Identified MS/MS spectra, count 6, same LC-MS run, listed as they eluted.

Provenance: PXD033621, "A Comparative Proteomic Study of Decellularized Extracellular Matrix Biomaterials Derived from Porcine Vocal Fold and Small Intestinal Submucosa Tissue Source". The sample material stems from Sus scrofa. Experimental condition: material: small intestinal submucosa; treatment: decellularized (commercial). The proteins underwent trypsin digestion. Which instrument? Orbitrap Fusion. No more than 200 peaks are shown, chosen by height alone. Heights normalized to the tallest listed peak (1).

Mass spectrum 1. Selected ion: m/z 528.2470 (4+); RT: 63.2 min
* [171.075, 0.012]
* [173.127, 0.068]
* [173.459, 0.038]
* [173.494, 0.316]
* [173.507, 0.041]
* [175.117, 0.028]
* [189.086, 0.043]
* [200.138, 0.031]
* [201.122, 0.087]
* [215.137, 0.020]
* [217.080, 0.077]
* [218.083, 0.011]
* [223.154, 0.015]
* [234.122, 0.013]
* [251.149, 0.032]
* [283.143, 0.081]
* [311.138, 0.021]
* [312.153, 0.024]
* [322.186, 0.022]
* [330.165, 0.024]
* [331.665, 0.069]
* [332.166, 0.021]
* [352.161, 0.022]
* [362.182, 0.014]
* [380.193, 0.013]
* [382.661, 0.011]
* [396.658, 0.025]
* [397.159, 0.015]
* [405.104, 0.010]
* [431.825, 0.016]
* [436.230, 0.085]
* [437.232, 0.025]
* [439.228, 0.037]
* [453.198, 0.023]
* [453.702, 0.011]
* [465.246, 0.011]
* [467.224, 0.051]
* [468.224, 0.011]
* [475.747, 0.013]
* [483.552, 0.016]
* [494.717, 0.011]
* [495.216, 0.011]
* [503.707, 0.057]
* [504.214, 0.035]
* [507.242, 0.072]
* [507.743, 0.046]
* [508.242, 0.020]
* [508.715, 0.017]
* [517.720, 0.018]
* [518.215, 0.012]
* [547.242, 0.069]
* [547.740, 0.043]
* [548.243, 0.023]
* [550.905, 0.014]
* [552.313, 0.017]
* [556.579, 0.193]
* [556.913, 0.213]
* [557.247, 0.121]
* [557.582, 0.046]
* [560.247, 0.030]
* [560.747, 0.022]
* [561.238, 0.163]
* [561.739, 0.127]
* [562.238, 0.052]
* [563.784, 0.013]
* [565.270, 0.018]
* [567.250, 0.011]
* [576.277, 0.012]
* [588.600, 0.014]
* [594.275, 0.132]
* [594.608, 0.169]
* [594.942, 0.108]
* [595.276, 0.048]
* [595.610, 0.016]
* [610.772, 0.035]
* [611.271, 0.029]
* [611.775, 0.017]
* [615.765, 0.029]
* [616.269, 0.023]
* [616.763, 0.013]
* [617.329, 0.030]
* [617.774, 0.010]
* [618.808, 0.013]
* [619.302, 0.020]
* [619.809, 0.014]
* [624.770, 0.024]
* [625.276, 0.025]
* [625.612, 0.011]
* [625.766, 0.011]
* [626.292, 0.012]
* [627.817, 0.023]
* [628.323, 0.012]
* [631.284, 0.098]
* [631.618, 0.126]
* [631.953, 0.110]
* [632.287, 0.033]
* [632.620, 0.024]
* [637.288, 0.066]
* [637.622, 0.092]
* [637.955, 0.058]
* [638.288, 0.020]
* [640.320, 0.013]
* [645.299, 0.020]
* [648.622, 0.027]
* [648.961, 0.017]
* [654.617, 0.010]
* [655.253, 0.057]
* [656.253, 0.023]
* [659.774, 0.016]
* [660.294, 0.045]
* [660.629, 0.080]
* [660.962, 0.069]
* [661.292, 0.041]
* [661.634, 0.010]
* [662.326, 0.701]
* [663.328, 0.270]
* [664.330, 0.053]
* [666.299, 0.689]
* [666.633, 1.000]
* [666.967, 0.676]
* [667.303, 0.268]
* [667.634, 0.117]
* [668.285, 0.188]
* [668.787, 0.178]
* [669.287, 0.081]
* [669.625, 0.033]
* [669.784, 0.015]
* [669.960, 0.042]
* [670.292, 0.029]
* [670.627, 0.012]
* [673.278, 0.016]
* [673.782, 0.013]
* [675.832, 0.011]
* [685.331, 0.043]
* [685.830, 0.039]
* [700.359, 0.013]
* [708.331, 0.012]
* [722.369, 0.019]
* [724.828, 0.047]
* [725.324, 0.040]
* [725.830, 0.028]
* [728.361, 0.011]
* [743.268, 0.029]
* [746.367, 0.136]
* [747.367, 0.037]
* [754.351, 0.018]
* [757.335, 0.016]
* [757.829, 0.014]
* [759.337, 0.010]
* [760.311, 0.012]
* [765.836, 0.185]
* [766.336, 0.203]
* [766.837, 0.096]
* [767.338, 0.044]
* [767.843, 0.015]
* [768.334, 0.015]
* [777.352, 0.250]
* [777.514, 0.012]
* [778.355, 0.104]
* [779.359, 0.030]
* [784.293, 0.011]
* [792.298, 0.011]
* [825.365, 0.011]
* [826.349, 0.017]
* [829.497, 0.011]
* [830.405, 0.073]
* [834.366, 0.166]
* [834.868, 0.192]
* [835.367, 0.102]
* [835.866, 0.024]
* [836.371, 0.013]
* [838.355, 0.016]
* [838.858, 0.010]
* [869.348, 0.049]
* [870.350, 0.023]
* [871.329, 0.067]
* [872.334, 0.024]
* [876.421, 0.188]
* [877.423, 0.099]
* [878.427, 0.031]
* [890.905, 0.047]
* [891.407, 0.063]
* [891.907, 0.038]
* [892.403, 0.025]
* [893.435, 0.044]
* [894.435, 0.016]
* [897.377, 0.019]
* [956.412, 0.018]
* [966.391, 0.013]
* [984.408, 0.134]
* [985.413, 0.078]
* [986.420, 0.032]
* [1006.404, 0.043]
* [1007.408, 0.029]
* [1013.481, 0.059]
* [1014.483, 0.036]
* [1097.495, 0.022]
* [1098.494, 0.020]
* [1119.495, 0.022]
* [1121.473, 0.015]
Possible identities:
1) LSELHC(+58.01)DQLHVDPENFR, probability 0.99
Error: +0.2 ppm
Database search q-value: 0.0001
Residues whose order the peaks leave open: none
Fragment matches:
173.127: a2
175.117: y1
189.086: int SE-CO
201.122: b2
217.080: int SE
218.083: int SE isotope
223.154: int LH-CO
251.149: int LH
283.143: y4(2+)
312.153: b3-H2O
322.186: y2
330.165: b3
331.665: y5(2+)
332.166: y5(2+) isotope
352.161: int HVD
362.182: int ELH-H2O
380.193: int ELH
405.104: int C(+58.01)DQ
436.230: y3
437.232: y3 isotope
465.246: int LHVD
467.224: int SELH
468.224: int SELH isotope
483.552: b12(3+)
507.242: y8(2+)
507.743: y8(2+) isotope
508.242: y8(2+) 2nd isotope
556.579: y13(3+)
556.913: y13(3+) isotope
557.247: y13(3+) 2nd isotope
557.582: y13(3+) 3rd isotope
563.784: y9(2+)
565.270: y4
594.275: y14(3+)
594.608: y14(3+) isotope
594.942: y14(3+) 2nd isotope
595.276: y14(3+) 3rd isotope
617.774: b10(2+)
618.808: y10-H2O(2+)
619.302: y10-NH3(2+)
619.809: y10-NH3(2+) isotope
627.817: y10(2+)
628.323: y10(2+) isotope
637.288: y15(3+)
637.622: y15(3+) isotope
637.955: y15(3+) 2nd isotope
638.288: y15(3+) 3rd isotope
645.299: y5-NH3
662.326: y5
663.328: y5 isotope
664.330: y5 2nd isotope
666.299: y16(3+)
666.633: y16(3+) isotope
666.967: y16(3+) 2nd isotope
667.303: y16(3+) 3rd isotope
685.331: y11(2+)
685.830: y11(2+) isotope
724.828: b12(2+)
725.324: b12(2+) isotope
725.830: b12(2+) 2nd isotope
759.337: y6-H2O
765.836: y12(2+)
766.336: y12(2+) isotope
766.837: y12(2+) 2nd isotope
767.338: y12(2+) 3rd isotope
777.352: y6
778.355: y6 isotope
779.359: y6 2nd isotope
825.365: y13-H2O(2+)
834.366: y13(2+)
834.868: y13(2+) isotope
835.367: y13(2+) 2nd isotope
835.866: y13(2+) 3rd isotope
876.421: y7
877.423: y7 isotope
878.427: y7 2nd isotope
890.905: y14(2+)
891.407: y14(2+) isotope
891.907: y14(2+) 2nd isotope
892.403: y14(2+) 3rd isotope
956.412: a8
966.391: b8-H2O
984.408: b8
985.413: b8 isotope
986.420: b8 2nd isotope
1013.481: y8
1014.483: y8 isotope
1097.495: b9
1098.494: b9 isotope

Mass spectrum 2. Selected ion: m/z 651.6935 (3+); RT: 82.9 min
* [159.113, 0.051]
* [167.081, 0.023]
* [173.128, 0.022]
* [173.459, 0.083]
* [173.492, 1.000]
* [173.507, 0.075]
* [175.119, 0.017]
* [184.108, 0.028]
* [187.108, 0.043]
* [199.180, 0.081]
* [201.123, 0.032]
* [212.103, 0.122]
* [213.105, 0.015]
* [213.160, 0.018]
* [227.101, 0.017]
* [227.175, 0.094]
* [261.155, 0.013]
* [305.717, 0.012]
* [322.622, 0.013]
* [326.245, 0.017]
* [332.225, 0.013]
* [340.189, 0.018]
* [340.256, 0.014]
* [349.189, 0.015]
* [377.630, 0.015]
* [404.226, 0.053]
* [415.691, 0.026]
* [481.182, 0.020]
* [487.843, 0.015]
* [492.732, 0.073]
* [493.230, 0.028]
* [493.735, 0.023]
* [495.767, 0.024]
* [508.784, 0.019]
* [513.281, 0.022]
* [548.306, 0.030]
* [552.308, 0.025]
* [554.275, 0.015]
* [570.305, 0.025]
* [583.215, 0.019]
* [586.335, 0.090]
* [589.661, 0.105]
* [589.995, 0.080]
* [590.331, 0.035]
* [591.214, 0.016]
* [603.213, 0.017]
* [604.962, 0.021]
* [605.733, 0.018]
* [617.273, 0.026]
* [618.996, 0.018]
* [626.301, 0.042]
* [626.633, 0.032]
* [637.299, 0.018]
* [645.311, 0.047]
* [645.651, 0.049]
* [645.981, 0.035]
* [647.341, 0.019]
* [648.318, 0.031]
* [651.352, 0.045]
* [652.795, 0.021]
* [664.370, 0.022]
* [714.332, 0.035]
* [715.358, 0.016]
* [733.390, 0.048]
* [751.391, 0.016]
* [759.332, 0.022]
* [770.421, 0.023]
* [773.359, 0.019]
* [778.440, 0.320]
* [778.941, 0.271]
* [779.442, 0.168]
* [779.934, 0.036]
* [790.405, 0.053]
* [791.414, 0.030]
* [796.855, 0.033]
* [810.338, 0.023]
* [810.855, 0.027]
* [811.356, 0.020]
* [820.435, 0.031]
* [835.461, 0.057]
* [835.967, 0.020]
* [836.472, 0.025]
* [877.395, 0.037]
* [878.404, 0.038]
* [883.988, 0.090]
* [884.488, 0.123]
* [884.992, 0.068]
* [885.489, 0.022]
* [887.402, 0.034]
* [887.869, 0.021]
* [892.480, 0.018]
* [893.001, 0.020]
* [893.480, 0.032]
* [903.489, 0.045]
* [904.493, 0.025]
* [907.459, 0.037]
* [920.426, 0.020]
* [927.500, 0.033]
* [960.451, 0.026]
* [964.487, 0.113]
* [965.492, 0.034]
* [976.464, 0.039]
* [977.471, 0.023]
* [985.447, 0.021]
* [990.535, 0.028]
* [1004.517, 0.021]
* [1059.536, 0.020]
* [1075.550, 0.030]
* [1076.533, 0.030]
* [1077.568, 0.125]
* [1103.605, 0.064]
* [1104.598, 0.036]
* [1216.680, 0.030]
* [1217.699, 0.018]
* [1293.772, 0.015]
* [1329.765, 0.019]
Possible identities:
1) VSPNPELLSLLQNSEGKK, probability 0.99
Error: +0.4 ppm
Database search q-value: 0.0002
Residues whose order the peaks leave open: P5-E6, Q12-N13, S14-E15, G16-K18
Fragment matches:
159.113: a2
187.108: b2
332.225: y3
340.189: int PEL
508.784: y9(2+)
548.306: y5
552.308: y10(2+)
589.661: y16(3+)
589.995: y16(3+) isotope
590.331: y16(3+) 2nd isotope
645.311: y6-NH3
664.370: int PNPELL
778.440: y14(2+)
778.941: y14(2+) isotope
779.442: y14(2+) 2nd isotope
790.405: y7
791.414: y7 isotope
835.461: y15(2+)
835.967: y15(2+) isotope
836.472: y15(2+) 2nd isotope
883.988: y16(2+)
884.488: y16(2+) isotope
884.992: y16(2+) 2nd isotope
885.489: y16(2+) 3rd isotope
903.489: y8
904.493: y8 isotope
927.500: y17(2+)
1103.605: y10
1216.680: y11
1329.765: y12

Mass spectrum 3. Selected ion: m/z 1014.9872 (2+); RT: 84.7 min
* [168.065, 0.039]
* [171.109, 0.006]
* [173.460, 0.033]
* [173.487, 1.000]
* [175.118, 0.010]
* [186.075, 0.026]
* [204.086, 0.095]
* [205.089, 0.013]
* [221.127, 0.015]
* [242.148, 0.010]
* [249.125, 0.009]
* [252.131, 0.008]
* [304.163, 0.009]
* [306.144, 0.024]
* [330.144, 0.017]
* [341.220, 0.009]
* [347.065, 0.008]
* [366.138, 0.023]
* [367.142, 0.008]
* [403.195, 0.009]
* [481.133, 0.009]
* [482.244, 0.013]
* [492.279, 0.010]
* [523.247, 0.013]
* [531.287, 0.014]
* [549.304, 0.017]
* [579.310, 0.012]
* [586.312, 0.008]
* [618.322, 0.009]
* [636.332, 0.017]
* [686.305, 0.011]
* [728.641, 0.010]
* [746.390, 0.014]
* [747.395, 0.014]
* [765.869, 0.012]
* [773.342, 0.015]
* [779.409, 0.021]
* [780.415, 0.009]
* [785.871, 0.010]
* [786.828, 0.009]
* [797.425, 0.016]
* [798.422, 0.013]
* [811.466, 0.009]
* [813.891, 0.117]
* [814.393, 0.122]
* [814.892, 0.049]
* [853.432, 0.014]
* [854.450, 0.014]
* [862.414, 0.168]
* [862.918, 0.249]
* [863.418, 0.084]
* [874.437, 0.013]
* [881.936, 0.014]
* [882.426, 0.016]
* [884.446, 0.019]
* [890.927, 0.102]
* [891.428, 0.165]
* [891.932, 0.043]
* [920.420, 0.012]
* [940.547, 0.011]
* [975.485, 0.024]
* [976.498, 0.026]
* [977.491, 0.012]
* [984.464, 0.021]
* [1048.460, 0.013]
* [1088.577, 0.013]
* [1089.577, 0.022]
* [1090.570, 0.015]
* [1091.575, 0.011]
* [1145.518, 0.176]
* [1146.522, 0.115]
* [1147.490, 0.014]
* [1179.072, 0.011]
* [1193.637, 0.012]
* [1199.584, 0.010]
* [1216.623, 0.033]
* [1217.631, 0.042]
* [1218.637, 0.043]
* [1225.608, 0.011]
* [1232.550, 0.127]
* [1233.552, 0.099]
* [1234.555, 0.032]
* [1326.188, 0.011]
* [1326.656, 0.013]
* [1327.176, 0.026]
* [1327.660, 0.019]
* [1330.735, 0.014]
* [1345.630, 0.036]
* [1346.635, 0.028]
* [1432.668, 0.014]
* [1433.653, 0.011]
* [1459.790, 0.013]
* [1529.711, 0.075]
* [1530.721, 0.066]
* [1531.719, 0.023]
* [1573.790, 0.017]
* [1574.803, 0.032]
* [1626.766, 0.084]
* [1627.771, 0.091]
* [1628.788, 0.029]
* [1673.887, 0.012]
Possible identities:
1) TFGPPPSLSPGAFSYSSSSR, probability 0.99
Error: +0.5 ppm
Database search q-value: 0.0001
Residues whose order the peaks leave open: T1-F2, G11-A12
Fragment matches:
175.118: y1
221.127: a2
249.125: b2
252.131: int GPP
306.144: b3
403.195: b4
482.244: b5-H2O
492.279: int PPPSL
523.247: y5
579.310: int PPPSLS
686.305: y6
773.342: y7
779.409: b8-H2O
780.415: b8-H2O isotope
797.425: b8
798.422: b8 isotope
813.891: y16(2+)
814.393: y16(2+) isotope
814.892: y16(2+) 2nd isotope
862.414: y17(2+)
862.918: y17(2+) isotope
863.418: y17(2+) 2nd isotope
882.426: y18-NH3(2+)
884.446: b9
890.927: y18(2+)
891.428: y18(2+) isotope
891.932: y18(2+) 2nd isotope
920.420: y8
1048.460: y10
1145.518: y11
1146.522: y11 isotope
1232.550: y12
1233.552: y12 isotope
1234.555: y12 2nd isotope
1345.630: y13
1346.635: y13 isotope
1432.668: y14
1529.711: y15
1530.721: y15 isotope
1531.719: y15 2nd isotope
1626.766: y16
1627.771: y16 isotope
1628.788: y16 2nd isotope

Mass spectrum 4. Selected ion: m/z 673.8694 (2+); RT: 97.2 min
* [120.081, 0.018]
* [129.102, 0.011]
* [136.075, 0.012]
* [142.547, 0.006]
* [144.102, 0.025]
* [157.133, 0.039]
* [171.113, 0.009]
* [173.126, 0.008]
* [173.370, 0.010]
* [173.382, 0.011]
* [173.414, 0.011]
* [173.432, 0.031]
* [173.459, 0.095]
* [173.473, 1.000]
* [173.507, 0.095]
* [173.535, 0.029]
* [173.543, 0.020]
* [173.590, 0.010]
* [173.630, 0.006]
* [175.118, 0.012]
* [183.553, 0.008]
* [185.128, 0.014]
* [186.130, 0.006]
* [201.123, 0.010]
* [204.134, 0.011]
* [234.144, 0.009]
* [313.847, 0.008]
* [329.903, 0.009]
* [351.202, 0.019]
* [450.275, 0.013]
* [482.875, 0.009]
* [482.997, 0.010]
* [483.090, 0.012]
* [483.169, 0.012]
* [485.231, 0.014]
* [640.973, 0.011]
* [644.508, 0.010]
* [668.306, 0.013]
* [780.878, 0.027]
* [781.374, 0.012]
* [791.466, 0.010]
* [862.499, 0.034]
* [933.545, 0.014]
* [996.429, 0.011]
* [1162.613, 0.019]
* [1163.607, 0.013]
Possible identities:
1) AIDNAADLLVFGK, probability 0.90
Error: +0.1 ppm
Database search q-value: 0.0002
Residues whose order the peaks leave open: A1-I2, D3-N4, D7-L9, G12-K13
Fragment matches:
120.081: immonium F
129.102: y1-H2O
157.133: a2
185.128: b2
204.134: y2
351.202: y3
450.275: y4
485.231: b5
791.466: y7
862.499: y8
933.545: y9
1162.613: y11
1163.607: y11 isotope

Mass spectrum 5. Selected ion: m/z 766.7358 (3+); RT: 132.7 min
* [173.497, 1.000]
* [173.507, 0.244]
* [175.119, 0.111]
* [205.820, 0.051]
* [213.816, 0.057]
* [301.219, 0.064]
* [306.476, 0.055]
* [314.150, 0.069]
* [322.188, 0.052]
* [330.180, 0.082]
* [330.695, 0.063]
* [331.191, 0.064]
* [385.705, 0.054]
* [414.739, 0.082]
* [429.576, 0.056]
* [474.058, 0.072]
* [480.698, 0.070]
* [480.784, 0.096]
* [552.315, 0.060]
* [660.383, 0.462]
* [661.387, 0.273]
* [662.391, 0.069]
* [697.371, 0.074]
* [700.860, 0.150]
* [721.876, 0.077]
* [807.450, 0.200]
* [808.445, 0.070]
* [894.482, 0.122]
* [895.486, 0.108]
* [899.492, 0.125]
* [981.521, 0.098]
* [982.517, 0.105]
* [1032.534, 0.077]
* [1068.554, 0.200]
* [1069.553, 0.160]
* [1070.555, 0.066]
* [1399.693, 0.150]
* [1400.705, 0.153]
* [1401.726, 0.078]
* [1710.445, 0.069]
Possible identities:
1) ISFPAIQAAPSFSSSFPQIFR, probability 0.90
Error: +0.5 ppm
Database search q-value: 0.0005
Residues whose order the peaks leave open: I1-A9, P10-F12, P17-I19
Fragment matches:
175.119: y1
322.188: y2
330.180: b3-H2O
330.695: y5(2+)
552.315: int PAIQAA
660.383: y5
661.387: y5 isotope
662.391: y5 2nd isotope
807.450: y6
894.482: y7
895.486: y7 isotope
899.492: b9
981.521: y8
982.517: y8 isotope
1068.554: y9
1069.553: y9 isotope
1070.555: y9 2nd isotope
1399.693: y12
1400.705: y12 isotope

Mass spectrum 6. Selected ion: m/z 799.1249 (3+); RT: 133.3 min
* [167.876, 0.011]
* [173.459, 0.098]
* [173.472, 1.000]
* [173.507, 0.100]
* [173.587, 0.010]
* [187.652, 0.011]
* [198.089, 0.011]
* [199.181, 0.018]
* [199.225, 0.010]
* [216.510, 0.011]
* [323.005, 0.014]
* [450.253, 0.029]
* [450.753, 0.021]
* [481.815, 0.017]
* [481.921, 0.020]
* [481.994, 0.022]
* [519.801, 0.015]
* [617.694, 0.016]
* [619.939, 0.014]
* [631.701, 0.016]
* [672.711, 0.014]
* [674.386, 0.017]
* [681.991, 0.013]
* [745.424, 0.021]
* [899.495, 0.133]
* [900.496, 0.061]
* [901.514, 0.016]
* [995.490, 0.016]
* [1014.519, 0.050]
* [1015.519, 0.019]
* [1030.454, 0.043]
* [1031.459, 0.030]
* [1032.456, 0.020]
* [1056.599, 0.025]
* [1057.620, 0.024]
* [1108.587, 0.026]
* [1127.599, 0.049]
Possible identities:
1) LYGIQGIPTLIVLDPQGEVITR, probability 0.90
Error: +0.3 ppm
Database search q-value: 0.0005
Residues whose order the peaks leave open: L1-I7, P8-L10, I11-V12, P15-Q16, G17-R22
Fragment matches:
450.253: y8(2+)
450.753: y8(2+) isotope
674.386: y6
745.424: b7
899.495: y8
900.496: y8 isotope
1014.519: y9
1015.519: y9 isotope
1056.599: b10
1127.599: y10